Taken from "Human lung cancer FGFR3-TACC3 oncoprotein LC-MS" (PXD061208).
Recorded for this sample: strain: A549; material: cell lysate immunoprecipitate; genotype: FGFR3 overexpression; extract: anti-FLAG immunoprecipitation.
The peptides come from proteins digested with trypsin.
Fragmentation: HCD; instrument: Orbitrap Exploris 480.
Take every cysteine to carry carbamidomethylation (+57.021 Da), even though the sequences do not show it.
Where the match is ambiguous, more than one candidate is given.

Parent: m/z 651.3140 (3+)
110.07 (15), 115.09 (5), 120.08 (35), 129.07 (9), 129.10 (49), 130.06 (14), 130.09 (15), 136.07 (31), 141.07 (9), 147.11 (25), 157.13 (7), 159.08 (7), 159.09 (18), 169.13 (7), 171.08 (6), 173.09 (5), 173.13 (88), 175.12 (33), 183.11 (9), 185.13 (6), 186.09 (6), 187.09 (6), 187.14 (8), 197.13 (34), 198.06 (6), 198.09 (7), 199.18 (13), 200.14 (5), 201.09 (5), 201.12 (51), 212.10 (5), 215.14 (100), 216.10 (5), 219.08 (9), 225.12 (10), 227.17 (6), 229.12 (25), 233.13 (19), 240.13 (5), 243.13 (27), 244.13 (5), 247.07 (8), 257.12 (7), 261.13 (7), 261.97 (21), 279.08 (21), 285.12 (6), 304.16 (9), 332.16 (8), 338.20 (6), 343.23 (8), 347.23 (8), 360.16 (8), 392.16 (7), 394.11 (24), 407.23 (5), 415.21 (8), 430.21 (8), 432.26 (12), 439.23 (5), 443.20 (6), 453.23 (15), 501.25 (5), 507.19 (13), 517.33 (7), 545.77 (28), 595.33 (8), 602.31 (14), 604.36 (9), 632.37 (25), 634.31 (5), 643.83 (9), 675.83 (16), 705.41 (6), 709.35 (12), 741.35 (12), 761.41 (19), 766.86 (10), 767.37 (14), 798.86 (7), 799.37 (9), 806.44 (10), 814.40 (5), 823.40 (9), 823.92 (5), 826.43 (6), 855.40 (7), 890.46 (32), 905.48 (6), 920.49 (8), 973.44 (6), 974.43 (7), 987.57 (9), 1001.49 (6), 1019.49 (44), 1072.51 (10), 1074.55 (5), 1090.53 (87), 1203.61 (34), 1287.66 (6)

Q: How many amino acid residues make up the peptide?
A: It has 16 residues.

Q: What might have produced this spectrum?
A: ELLDMM(ox)IAEEESLKER [high, 90%]; or ELLDM(ox)MIAEEESLKER [very low, 5%]

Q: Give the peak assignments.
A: 175.12: y1, 304.16: y2, 432.26: y3, 632.37: y5, 761.41: y6, 890.46: y7, 1019.49: y8, 1090.53: y9, 545.77: y9(2+), 1203.61: y10, 602.31: y10(2+), 675.83: y11(2+), 741.35: y12(2+), 798.86: y13(2+), 855.40: y14(2+), 243.13: b2, 1001.49: y8-H2O, 501.25: y8-H2O(2+), 1072.51: y9-H2O, 643.83: y11-CH4SO(2+), 709.35: y12-CH4SO(2+), 766.86: y13-CH4SO(2+), 823.40: y14-CH4SO(2+), 225.12: b2-H2O, 338.20: b3-H2O, 453.23: b4-H2O, 215.14: a2, 332.16: internal-M(ox)IA, 360.16: internal-LDM, 392.16: internal-MM(ox)I, 394.11: internal-DMM(ox), 507.19: internal-LDMM(ox), 767.37: y13-CH4SO(2+)+i, 799.37: y13(2+)+i